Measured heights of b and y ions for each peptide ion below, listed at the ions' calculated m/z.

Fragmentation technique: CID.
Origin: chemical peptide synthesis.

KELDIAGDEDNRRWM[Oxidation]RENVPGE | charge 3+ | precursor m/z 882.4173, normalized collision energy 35
258.145 = 5% [b2] / 302.135 = 22% [y3] / 364.203 = 1% [b7^2]
371.229 = 7% [b3] / 401.203 = 3% [y4] / 474.216 = 2% [y8^2]
486.238 = 40% [b9^2] / 486.256 = 40% [b4] / 515.246 = 2% [y5]
543.751 = 2% [b10^2] / 567.256 = 2% [y9^2] / 599.340 = 12% [b5]
644.289 = 5% [y6] / 645.306 = 12% [y10^2] / 670.377 = 9% [b6]
678.823 = 4% [b12^2] / 723.357 = 16% [y11^2] / 727.398 = 9% [b7]
756.874 = 21% [b13^2] / 780.378 = 100% [y12^2] / 800.390 = 28% [y7]
837.892 = 28% [y13^2] / 842.425 = 88% [b8] / 849.913 = 65% [b14^2]
902.413 = 58% [y14^2] / 923.431 = 5% [b15^2] / 947.425 = 18% [y8]
959.927 = 9% [y15^2] / 971.468 = 12% [b9] / 988.437 = 8% [y16^2]
1001.482 = 9% [b16^2] / 1023.956 = 6% [y17^2] / 1080.498 = 69% [y18^2]
1086.495 = 51% [b10] / 1123.024 = 5% [b18^2] / 1133.504 = 10% [y9]
1138.011 = 10% [y19^2] / 1172.559 = 18% [b19^2] / 1194.553 = 34% [y20^2]
1200.538 = 6% [b11] / 1221.085 = 2% [b20^2] / 1249.596 = 14% [b21^2]
1259.075 = 28% [y21^2] / 1289.606 = 1% [y10] / 1356.639 = 5% [b12]
1512.740 = 1% [b13] / 1559.750 = 2% [y12]

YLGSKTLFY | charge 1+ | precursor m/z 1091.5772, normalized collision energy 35
329.150 = 1% [y2] / 334.176 = 1% [b3] / 421.208 = 3% [b4]
442.234 = 1% [y3] / 543.281 = 1% [y4] / 549.303 = 9% [b5]
650.351 = 13% [b6] / 671.376 = 4% [y5] / 758.408 = 3% [y6]
763.435 = 49% [b7] / 815.430 = 11% [y7] / 910.503 = 100% [b8]
928.514 = 3% [y8]

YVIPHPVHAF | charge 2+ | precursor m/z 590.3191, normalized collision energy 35
166.086 = 1% [y1] / 237.123 = 8% [y2] / 263.139 = 41% [b2]
305.671 = 1% [b5^2] / 354.185 = 14% [y6^2] / 354.197 = 14% [b6^2]
374.182 = 4% [y3] / 376.223 = 12% [b3] / 402.711 = 25% [y7^2]
459.253 = 53% [y8^2] / 472.261 = 24% [b8^2] / 473.251 = 3% [y4]
473.276 = 3% [b4] / 507.780 = 89% [b9^2] / 508.787 = 4% [y9^2]
570.303 = 23% [y5] / 610.335 = 15% [b5] / 707.362 = 4% [y6]
707.388 = 4% [b6] / 804.415 = 100% [y7] / 806.456 = 5% [b7]
917.499 = 16% [y8] / 943.515 = 6% [b8] / 1014.552 = 5% [b9]
1016.568 = 1% [y9]

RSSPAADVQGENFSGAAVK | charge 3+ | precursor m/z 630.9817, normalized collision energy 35
223.142 = 1% [y5^2] / 244.140 = 2% [b2] / 246.181 = 13% [y2]
285.653 = 4% [b6^2] / 317.218 = 21% [y3] / 331.172 = 4% [b3]
340.192 = 2% [y7^2] / 343.167 = 11% [b7^2] / 388.255 = 6% [y4]
392.701 = 64% [b8^2] / 397.214 = 4% [y8^2] / 428.225 = 4% [b4]
445.277 = 22% [y5] / 456.730 = 15% [b9^2] / 461.735 = 3% [y9^2]
485.241 = 18% [b10^2] / 490.246 = 20% [y10^2] / 499.262 = 12% [b5]
532.309 = 33% [y6] / 549.762 = 21% [b11^2] / 554.275 = 36% [y11^2]
570.299 = 11% [b6] / 603.809 = 17% [y12^2] / 606.784 = 20% [b12^2]
661.323 = 6% [y13^2] / 679.377 = 18% [y7] / 680.318 = 46% [b13^2]
685.326 = 60% [b7] / 696.841 = 1% [y14^2] / 723.834 = 22% [b14^2]
732.360 = 2% [y15^2] / 752.345 = 8% [b15^2] / 780.886 = 3% [y16^2]
784.395 = 24% [b8] / 787.863 = 44% [b16^2] / 793.420 = 27% [y8]
823.382 = 40% [b17^2] / 824.402 = 14% [y17^2] / 867.918 = 1% [y18^2]
872.916 = 100% [b18^2] / 912.453 = 20% [b9] / 922.463 = 10% [y9]
969.475 = 3% [b10] / 979.484 = 55% [y10] / 1098.517 = 3% [b11]
1107.543 = 20% [y11] / 1446.661 = 1% [b14]

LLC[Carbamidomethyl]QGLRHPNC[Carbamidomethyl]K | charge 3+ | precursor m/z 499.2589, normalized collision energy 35
147.113 = 1% [y1] / 154.075 = 1% [y2^2] / 211.097 = 2% [y3^2]
227.175 = 6% [b2] / 259.623 = 3% [y4^2] / 307.143 = 3% [y2]
328.153 = 1% [y5^2] / 387.206 = 3% [b3] / 406.203 = 3% [y6^2]
421.186 = 3% [y3] / 421.239 = 3% [b7^2] / 489.769 = 54% [b8^2]
491.256 = 29% [y8^2] / 518.239 = 8% [y4] / 538.295 = 1% [b9^2]
555.285 = 8% [y9^2] / 572.286 = 2% [b5] / 595.317 = 2% [b10^2]
635.301 = 100% [y10^2] / 655.298 = 2% [y5] / 675.332 = 6% [b11^2]
685.370 = 7% [b6] / 691.843 = 24% [y11^2] / 811.399 = 1% [y6]
841.471 = 2% [b7] / 978.530 = 1% [b8] / 981.505 = 1% [y8]

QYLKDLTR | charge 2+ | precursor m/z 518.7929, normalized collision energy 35
175.119 = 12% [y1] / 267.158 = 1% [b4^2] / 276.167 = 11% [y2]
292.129 = 15% [b2] / 316.690 = 13% [y5^2] / 373.232 = 19% [y6^2]
381.213 = 1% [b6^2] / 389.251 = 100% [y3] / 405.213 = 24% [b3]
454.764 = 20% [y7^2] / 504.278 = 66% [y4] / 533.308 = 2% [b4]
632.373 = 67% [y5] / 648.335 = 20% [b5] / 745.457 = 84% [y6]
761.419 = 3% [b6] / 862.467 = 6% [b7] / 908.520 = 2% [y7]

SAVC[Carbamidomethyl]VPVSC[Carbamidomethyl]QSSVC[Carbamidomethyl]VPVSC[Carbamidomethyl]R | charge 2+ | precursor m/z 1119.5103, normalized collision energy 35
335.150 = 1% [y2] / 418.175 = 2% [b4] / 422.182 = 6% [y3]
517.244 = 7% [b5] / 521.250 = 1% [y4] / 575.771 = 1% [y10^2]
614.297 = 1% [b6] / 618.303 = 100% [y5] / 713.365 = 4% [b7]
717.371 = 13% [y6] / 763.331 = 1% [y13^2] / 800.397 = 2% [b8]
861.392 = 24% [y15^2] / 877.402 = 43% [y7] / 910.926 = 9% [y16^2]
960.428 = 3% [b9] / 976.470 = 10% [y8] / 990.942 = 10% [y17^2]
1040.476 = 7% [y18^2] / 1063.502 = 11% [y9] / 1075.994 = 2% [y19^2]
1088.486 = 8% [b10] / 1150.534 = 11% [y10] / 1175.518 = 5% [b11]
1262.550 = 5% [b12] / 1278.593 = 6% [y11] / 1361.619 = 18% [b13]
1438.624 = 9% [y12] / 1521.649 = 10% [b14] / 1525.656 = 26% [y13]
1620.718 = 73% [b15] / 1624.724 = 2% [y14] / 1717.771 = 1% [b16]
1721.777 = 85% [y15] / 1816.839 = 10% [b17] / 1820.845 = 4% [y16]
1903.871 = 1% [b18] / 1980.876 = 1% [y17]